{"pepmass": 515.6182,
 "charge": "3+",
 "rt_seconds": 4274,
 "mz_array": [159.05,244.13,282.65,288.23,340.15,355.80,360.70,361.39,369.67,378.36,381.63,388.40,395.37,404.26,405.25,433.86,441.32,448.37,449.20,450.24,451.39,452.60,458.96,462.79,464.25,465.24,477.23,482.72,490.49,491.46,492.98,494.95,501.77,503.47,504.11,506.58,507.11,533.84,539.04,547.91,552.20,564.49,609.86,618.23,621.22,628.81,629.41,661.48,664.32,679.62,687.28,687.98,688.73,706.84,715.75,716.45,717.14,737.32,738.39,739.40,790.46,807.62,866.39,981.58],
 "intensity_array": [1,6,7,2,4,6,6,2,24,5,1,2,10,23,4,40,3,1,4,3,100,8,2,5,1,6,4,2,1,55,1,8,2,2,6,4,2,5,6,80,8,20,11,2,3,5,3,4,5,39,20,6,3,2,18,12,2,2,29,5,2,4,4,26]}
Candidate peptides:
1. (tmtpro)-C(cam)SWQDLK(tmtpro) 90%
Modified residues: a TMTpro tag on the N-terminus, carbamidomethylation on C1 and a TMTpro tag on K7
Chemical formula: C56[13C]14H111N13[15N]4O19S
Calculated mass: 1543.8314 Da
Precursor mass error: +0.9 ppm
Neutral mass: 1543.833 Da
Labelled peaks: 451.39 y1+ | 564.49 y2+ | 679.62 y3+ | 807.62 y4+ | 404.26 y4++ | 465.24 b1+ | 552.20 b2+ | 738.39 b3+ | 369.67 b3++ | 866.39 b4+ | 433.86 b4++ | 981.58 b5+ | 491.46 b5++ | 547.91 b6++ | 661.48 y3-H2O+ | 395.37 y4-H2O++ | 739.40 b3+ 13C

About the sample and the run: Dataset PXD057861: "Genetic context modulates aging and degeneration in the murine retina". Sample organism: Mus musculus. Conditions of this sample: material: retina; mixed conditions: nine mouse strains at 4, 12 and 18 months, both sexes, plus pooled carrier channel. The protease here was trypsin. MS instrument: Orbitrap Eclipse | fragmentation: CID. Fragments were measured at unit resolution, so match them within 0.5 m/z.